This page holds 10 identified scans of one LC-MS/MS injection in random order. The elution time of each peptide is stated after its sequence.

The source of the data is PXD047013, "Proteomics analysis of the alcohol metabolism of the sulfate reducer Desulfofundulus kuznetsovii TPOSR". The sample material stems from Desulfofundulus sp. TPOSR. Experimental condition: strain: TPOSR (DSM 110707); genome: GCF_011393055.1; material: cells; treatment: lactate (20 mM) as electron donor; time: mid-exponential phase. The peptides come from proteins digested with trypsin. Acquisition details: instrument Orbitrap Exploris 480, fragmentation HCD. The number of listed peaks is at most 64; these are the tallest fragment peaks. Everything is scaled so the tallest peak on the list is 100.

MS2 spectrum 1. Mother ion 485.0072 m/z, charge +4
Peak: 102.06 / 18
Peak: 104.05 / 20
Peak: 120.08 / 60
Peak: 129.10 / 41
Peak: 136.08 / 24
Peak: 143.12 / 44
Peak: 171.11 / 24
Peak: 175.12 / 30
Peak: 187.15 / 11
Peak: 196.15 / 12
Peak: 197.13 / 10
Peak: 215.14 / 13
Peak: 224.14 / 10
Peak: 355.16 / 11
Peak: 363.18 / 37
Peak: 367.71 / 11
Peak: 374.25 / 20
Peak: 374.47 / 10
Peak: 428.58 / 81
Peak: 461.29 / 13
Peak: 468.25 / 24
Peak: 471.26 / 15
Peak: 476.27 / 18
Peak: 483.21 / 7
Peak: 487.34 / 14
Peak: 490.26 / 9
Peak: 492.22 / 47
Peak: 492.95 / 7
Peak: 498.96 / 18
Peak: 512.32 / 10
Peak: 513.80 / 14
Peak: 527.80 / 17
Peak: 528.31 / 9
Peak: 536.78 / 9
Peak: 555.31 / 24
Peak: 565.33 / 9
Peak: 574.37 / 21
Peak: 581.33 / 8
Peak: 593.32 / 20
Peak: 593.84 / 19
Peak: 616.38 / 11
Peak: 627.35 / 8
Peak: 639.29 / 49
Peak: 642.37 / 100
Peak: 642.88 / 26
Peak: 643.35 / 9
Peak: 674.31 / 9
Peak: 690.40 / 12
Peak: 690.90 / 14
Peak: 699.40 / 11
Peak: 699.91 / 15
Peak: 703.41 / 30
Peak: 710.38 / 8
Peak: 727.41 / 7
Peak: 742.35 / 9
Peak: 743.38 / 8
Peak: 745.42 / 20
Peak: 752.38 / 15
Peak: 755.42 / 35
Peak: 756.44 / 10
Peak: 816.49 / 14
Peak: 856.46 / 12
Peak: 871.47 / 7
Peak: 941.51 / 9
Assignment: IGKNVGKEDIMLFEGMR, probability 0.99
Annotated peaks:
ion	m/z
imm. F	120.08
y5	639.29
y4	492.22
a2	143.12
y3	363.18
y1	175.12
b2	171.11
imm. M	104.05
b11^2	593.32
imm. E	102.06
b10^2	527.80
b9^2	471.26
y6	752.38
b5	512.32
b9	941.51
Retention time: 28.0 min

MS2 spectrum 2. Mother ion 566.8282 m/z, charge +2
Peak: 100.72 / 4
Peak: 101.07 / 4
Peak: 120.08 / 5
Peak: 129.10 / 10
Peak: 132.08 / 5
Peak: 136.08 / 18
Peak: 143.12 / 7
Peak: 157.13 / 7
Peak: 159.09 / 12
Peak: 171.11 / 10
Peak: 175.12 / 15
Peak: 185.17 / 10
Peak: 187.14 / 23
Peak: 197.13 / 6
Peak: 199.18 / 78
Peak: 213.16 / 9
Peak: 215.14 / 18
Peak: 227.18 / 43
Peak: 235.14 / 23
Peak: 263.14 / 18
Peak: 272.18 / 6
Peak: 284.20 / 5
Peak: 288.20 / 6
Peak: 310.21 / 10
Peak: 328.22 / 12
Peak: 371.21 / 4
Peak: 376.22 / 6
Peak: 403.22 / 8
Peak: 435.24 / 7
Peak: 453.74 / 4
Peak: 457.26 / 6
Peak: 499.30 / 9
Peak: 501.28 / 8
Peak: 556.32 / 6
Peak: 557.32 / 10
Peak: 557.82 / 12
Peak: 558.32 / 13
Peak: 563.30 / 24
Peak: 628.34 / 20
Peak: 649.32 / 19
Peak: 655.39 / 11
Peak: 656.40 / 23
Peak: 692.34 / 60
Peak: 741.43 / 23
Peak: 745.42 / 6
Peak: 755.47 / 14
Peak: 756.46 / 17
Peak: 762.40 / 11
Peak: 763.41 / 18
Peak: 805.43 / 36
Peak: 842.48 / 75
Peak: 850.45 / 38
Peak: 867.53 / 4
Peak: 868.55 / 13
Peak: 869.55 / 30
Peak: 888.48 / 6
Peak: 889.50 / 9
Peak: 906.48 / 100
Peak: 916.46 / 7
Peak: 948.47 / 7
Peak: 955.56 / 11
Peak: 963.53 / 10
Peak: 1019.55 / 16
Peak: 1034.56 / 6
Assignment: ILTLEQM[+15.9949]LR, probability 0.99
Annotated peaks:
ion	m/z
y7	906.48
a2	199.18
y7-CH4SO	842.48
y5	692.34
b2	227.18
y6	805.43
y4	563.30
y6-CH4SO	741.43
internal-LT-CO	187.14
y5-CH4SO	628.34
internal-LT	215.14
y8	1019.55
y1	175.12
parent-H2O^2+i	558.32
b3	328.22
parent-H2O^2	557.82
y8-CH4SO	955.56
b3-H2O	310.21
y4-CH4SO	499.30
y6^2	403.22
y8-H2O^2	501.28
y3	435.24
y2	288.20
internal-LT-H2O	197.13
imm. Q	101.07
y7^2	453.74
Likely also present: VAISGGFVEVR (2+), giving b2 171.11, b3 284.20, y7 763.41, y8 850.45, y9 963.53, y10 1034.56
Retention time: 26.7 min

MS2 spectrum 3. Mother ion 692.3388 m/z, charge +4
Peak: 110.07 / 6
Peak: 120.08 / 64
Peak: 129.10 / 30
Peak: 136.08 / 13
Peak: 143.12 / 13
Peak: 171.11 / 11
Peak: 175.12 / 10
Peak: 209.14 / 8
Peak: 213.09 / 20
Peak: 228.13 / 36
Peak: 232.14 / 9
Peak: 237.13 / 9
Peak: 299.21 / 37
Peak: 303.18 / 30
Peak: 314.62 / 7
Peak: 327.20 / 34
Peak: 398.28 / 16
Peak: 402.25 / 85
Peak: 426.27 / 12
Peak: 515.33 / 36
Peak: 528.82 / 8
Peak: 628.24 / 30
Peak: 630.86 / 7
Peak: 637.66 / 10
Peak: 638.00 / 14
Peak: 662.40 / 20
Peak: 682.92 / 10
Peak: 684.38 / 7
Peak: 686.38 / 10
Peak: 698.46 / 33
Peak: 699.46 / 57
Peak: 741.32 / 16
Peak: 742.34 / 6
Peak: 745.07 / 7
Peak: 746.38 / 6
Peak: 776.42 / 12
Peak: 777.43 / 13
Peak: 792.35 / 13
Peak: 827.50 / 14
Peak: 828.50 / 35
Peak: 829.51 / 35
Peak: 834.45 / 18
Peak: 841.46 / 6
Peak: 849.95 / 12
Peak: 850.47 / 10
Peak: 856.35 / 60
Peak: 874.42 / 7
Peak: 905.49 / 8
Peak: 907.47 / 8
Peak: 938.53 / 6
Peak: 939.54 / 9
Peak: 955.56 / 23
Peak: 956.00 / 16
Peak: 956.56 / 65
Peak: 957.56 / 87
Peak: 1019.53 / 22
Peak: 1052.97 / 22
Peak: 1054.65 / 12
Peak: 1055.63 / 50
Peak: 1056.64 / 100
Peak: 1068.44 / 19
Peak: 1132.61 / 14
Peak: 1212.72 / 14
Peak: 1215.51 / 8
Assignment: HVM[+15.9949]EDLDPDFYQKINAGDFIVAGR, probability 0.99
Annotated peaks:
ion	m/z
y4	402.25
imm. F	120.08
b7	856.35
internal-IN	228.13
y5	515.33
b5	628.24
y3	303.18
b18^2	1052.97
y10	1019.53
internal-DP	213.09
y6	662.40
b9	1068.44
y8	834.45
y17^2	956.00
b6	741.32
y11	1132.61
y17^3+i	638.00
internal-VA-CO	143.12
imm. Y	136.08
b7-CH4SO	792.35
y7	777.43
y14^2	776.42
y15^2	849.95
internal-VA	171.11
y17^3	637.66
y13-NH3^2	686.38
y1	175.12
b2	237.13
y2	232.14
y9	905.49
b10	1215.51
a2	209.14
y16^2	907.47
y12^2	630.86
b5^2	314.62
imm. H	110.07
Retention time: 35.0 min

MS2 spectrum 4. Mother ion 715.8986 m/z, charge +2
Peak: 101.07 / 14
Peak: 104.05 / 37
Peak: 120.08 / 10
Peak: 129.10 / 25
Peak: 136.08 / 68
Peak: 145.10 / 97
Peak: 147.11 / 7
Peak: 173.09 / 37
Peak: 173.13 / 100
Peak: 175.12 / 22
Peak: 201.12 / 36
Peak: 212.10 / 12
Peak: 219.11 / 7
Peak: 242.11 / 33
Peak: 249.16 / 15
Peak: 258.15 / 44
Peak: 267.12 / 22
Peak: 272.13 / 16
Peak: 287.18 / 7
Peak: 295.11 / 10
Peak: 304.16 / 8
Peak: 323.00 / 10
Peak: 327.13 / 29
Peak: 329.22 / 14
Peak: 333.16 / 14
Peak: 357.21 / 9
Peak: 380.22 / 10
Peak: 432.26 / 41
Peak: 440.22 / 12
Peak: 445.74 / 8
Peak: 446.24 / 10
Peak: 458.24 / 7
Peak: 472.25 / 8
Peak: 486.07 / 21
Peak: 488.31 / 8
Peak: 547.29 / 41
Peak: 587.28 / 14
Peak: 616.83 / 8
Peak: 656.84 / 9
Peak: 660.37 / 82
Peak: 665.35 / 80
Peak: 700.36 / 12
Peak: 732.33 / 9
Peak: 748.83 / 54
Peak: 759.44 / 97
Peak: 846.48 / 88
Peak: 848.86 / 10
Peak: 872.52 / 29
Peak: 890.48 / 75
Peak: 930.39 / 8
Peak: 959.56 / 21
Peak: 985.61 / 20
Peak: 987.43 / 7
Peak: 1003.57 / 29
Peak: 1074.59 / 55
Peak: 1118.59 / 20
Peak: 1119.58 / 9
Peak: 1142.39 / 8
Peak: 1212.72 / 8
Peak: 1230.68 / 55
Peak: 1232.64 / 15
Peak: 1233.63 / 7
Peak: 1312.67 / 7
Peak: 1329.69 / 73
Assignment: SIGVDLPNFVELK, probability 0.99
Annotated peaks:
ion	m/z
a2	173.13
y7	846.48
y9	1074.59
y11	1230.68
b3	258.15
b2	201.12
y1-H2O	129.10
y8	959.56
internal-GVD	272.13
a4	329.22
internal-PNFVE	587.28
internal-PNFVEL	700.36
internal-DLPN	440.22
imm. F	120.08
b4	357.21
y4	488.31
b5	472.25
internal-PNFV	458.24
y1	147.11
Retention time: 40.3 min

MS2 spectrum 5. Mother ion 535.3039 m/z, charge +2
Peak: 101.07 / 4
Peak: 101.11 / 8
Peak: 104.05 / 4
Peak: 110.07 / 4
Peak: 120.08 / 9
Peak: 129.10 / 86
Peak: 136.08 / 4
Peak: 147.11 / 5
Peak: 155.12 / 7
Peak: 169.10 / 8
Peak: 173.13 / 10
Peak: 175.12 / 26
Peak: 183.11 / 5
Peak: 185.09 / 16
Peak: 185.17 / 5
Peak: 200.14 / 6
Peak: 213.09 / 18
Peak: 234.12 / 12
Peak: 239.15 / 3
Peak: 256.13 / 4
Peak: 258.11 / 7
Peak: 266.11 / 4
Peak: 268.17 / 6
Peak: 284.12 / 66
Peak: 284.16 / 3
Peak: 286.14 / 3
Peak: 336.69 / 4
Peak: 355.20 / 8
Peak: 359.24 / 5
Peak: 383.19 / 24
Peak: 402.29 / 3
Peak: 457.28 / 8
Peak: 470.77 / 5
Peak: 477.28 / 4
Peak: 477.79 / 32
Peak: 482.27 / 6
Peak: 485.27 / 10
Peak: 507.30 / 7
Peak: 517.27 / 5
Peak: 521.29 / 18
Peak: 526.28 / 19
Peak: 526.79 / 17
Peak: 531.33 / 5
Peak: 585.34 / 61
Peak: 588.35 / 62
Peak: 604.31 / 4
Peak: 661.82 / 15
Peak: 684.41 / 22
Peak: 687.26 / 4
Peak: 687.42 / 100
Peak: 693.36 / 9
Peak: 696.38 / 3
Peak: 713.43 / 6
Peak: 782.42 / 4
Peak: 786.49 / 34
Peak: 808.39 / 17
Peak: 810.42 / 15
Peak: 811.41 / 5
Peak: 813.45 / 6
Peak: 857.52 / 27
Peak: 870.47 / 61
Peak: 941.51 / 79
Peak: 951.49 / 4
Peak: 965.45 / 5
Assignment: DPAVVGEVKR, probability 0.99
Annotated peaks:
ion	m/z
y6	687.42
b3	284.12
y5	588.35
y7	786.49
y9^2	477.79
y8	857.52
y1	175.12
b4	383.19
b2	213.09
parent-NH3^2	526.79
a2	185.09
imm. K	101.11
internal-PA	169.10
a4	355.20
b5	482.27
internal-PAV	268.17
y4	531.33
b3-H2O	266.11
a3	256.13
y3	402.29
internal-VGE	286.14
Retention time: 12.3 min

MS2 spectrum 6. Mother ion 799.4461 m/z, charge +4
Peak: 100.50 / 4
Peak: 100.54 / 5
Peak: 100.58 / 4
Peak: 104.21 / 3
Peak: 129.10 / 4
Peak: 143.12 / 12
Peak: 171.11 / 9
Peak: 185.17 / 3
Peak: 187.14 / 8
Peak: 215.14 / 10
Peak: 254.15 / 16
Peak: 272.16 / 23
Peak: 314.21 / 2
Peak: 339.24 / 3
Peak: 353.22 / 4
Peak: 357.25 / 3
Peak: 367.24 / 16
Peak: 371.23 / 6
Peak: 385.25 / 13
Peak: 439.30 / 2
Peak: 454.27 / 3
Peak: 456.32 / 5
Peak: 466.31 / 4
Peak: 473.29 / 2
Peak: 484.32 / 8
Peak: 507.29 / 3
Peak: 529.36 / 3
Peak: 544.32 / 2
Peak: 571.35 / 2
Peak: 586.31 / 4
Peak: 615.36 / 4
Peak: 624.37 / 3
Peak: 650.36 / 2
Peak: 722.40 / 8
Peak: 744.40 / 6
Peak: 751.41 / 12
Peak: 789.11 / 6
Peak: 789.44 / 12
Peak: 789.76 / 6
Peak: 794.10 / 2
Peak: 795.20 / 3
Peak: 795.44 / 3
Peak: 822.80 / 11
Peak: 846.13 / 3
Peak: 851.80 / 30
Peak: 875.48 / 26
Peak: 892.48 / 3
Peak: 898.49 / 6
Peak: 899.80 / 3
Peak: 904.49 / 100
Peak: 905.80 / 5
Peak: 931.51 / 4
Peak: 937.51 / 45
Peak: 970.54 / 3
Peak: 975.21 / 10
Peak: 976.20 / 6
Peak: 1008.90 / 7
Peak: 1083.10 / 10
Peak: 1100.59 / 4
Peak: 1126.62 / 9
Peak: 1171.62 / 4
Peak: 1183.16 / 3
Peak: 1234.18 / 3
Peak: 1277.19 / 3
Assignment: GITLVSASTLSPELREQLKAGGNKEAAAAVGR, probability 0.99
Annotated peaks:
ion	m/z
y27^3	904.49
y28^3	937.51
y25^3	851.80
y26^3	875.48
b3	272.16
b3-H2O	254.15
b4-H2O	367.24
b4	385.25
y23^3+i	789.44
y22^3	751.41
a2	143.12
y24^3	822.80
y21^2	1083.10
internal-IT	215.14
y29^3	975.21
y22^2	1126.62
b2	171.11
y21^3	722.40
internal-IT-CO	187.14
b5	484.32
y30^3	1008.90
y23^3	789.11
y8	744.40
internal-LVSA	371.23
a5	456.32
y7	615.36
y12	1100.59
y13^2	586.31
y13	1171.62
b5-H2O	466.31
y23^2	1183.16
parent-NH3^4+i	795.44
a4	357.25
parent-NH3^4	795.20
y25^2	1277.19
b7-H2O	624.37
y5	473.29
y6	544.32
b6	571.35
y14^2	650.36
internal-TLV	314.21
Retention time: 28.4 min

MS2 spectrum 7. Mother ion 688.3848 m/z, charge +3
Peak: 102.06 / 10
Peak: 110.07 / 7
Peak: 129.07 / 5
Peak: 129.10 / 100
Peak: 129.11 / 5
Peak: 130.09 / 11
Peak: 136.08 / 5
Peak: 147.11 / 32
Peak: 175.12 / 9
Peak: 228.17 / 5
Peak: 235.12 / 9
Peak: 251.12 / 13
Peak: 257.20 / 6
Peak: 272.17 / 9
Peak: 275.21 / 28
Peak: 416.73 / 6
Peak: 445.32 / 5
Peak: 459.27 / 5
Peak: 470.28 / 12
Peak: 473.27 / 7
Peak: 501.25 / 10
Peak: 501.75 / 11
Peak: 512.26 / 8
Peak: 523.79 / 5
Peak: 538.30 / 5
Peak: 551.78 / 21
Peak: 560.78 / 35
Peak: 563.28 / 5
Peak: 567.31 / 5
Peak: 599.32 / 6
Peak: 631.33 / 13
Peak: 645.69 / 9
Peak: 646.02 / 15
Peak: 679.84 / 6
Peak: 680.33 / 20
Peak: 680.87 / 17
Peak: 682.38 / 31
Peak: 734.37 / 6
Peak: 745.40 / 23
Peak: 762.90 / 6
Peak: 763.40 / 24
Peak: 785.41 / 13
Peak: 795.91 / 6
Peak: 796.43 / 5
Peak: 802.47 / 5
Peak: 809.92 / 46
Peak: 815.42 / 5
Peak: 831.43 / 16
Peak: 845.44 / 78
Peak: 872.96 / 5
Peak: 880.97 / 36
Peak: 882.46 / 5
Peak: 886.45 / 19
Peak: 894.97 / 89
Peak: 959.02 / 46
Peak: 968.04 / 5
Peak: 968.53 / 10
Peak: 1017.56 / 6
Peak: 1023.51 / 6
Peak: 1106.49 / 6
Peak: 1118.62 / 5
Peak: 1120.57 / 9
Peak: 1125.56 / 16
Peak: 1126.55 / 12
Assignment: RREYINITSQVEEAVKK, probability 0.99
Annotated peaks:
ion	m/z
y1-H2O	129.10
b15^2	894.97
b14^2	845.44
b16^2	959.02
b13^2	809.92
y1	147.11
parent-H2O^3	682.38
y2	275.21
b12^2	745.40
b15-NH3^2	886.45
b11^2	680.87
b10^2	631.33
y1-NH3	130.09
imm. E	102.06
b7^2	473.27
y2-H2O	257.20
y9	1017.56
b6^2	416.73
internal-VK	228.17
imm. Y	136.08
a1	129.11
b6-NH3	815.42
y10	1118.62
y4	445.32
b9^2	567.31
y7	802.47
b8^2	523.79
Retention time: 23.1 min

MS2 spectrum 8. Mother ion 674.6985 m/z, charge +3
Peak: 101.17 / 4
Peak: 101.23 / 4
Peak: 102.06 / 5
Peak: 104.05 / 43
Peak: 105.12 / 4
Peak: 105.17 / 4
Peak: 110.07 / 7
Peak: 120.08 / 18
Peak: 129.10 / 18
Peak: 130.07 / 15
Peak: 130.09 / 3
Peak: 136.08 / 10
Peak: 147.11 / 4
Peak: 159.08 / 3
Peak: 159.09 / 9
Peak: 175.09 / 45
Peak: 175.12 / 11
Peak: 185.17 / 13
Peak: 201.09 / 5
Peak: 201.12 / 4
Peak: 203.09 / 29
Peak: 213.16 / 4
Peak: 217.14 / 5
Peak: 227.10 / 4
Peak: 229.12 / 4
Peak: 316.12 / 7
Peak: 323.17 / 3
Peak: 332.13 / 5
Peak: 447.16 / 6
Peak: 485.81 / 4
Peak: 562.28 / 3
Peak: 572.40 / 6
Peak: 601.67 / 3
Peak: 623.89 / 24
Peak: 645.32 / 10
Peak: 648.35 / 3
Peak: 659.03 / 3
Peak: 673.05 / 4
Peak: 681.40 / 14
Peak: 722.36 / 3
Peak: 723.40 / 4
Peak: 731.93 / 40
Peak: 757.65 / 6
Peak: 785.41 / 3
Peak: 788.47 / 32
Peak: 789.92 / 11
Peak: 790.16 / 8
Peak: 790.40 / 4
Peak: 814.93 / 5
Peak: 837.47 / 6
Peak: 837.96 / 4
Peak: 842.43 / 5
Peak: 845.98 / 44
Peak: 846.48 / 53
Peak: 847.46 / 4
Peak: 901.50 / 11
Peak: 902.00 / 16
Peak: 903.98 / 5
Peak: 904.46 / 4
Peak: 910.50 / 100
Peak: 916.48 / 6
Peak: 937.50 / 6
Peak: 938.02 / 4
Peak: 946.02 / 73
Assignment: MAEDLTDYLRELGIKVR, probability 0.99
Annotated peaks:
ion	m/z
y15^2	910.50
y16^2	946.02
y14^2+i	846.48
a2	175.09
y14^2	845.98
imm. M	104.05
y12^2	731.93
y13^2	788.47
b2	203.09
y10^2	623.89
y15-NH3^2	902.00
y11^2	681.40
y1	175.12
y15-H2O^2	901.50
imm. Y	136.08
internal-AED	316.12
b4	447.16
y16-NH3^2	937.50
y14-NH3^2	837.47
y5	572.40
internal-AE	201.09
b3	332.13
imm. E	102.06
y12-NH3^2	723.40
y8^2	485.81
internal-DL-CO	201.12
internal-DL	229.12
Retention time: 42.9 min

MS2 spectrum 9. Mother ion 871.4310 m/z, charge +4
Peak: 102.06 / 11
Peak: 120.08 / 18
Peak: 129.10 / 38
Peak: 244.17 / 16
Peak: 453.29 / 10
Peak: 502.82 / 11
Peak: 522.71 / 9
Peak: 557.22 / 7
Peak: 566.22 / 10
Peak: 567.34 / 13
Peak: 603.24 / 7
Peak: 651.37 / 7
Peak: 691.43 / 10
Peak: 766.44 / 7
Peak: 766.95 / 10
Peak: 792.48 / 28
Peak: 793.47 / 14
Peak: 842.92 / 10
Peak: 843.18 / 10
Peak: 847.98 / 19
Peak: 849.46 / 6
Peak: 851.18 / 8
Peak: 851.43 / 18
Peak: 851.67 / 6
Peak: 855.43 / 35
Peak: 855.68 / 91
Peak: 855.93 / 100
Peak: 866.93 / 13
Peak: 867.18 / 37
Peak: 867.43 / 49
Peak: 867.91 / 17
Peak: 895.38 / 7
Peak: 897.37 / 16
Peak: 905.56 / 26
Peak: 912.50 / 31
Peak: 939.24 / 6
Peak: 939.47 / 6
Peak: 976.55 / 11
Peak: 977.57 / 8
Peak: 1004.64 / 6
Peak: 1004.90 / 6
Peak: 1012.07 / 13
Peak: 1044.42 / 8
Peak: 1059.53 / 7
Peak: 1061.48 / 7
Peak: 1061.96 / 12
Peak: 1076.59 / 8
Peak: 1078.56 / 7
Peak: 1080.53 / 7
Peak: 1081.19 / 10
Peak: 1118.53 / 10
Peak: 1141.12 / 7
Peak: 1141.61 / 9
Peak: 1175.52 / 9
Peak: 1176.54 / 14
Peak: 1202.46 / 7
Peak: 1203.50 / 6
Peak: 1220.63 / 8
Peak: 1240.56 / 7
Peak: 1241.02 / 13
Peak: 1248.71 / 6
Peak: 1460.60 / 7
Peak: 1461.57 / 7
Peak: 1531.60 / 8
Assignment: DTDRDFFM[+15.9949]SAEEAKEYGIIDEVLTYRKPK, probability 0.99
Annotated peaks:
ion	m/z
parent-CH4SO^4+2i	855.93
parent-CH4SO^4+i	855.68
parent-NH3^4+i	867.43
y1-H2O	129.10
parent-NH3^4	867.18
parent-CH4SO^4	855.43
y15^2	912.50
y6	792.48
y7	905.56
y14^2	847.98
imm. F	120.08
y2	244.17
b7	897.37
parent-H2O^4	866.93
y17^2	1012.07
y9^2	567.34
imm. E	102.06
y16^2	976.55
y8^2	502.82
y5	691.43
b9^2	566.22
y7^2	453.29
b20^2	1175.52
b8^2	522.71
y18^2	1076.59
b13	1531.60
b8	1044.42
b18^2	1061.48
y13^2	766.44
b27^3	1080.53
b9-H2O^2	557.22
y16^3	651.37
y19^2	1141.12
b5	603.24
b10	1202.46
y10	1248.71
y8	1004.64
b17^2	1004.90
Retention time: 38.5 min

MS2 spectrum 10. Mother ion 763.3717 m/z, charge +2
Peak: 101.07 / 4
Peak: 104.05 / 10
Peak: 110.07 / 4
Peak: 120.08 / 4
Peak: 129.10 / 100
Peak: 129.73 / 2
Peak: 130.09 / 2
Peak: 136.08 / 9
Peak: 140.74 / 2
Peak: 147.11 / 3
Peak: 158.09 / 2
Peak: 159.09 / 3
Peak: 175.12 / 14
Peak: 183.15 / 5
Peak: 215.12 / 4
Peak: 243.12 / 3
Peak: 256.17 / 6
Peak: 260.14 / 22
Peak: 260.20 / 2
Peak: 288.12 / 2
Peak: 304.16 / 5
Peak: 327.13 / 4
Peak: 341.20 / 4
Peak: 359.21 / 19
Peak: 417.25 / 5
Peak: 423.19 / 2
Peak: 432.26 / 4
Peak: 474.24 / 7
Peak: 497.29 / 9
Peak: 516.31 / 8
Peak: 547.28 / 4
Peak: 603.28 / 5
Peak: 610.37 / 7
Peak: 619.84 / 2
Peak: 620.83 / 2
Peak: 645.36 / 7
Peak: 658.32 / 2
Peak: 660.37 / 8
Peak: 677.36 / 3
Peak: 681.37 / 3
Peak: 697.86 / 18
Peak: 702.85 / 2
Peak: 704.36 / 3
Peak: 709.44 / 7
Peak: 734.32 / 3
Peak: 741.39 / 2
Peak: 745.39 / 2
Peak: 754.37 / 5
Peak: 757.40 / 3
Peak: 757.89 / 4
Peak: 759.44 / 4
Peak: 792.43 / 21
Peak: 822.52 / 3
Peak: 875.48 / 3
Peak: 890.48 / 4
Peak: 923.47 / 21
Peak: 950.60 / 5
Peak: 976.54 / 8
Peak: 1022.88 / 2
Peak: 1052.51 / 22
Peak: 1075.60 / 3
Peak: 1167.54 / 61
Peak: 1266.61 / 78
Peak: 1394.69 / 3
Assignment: MKVDEMFEVIER, probability 0.90
Annotated peaks:
ion	m/z
y10	1266.61
y9	1167.54
b2	260.14
y8	1052.51
y7	923.47
y6	792.43
b3	359.21
y11^2	697.86
y1	175.12
imm. M	104.05
y4	516.31
y5	645.36
b4	474.24
b5	603.28
parent-H2O^2	754.37
y3	417.25
y2	304.16
b3-H2O	341.20
imm. F	120.08
b2-NH3	243.12
b6	734.32
y1-NH3	158.09
Retention time: 33.8 min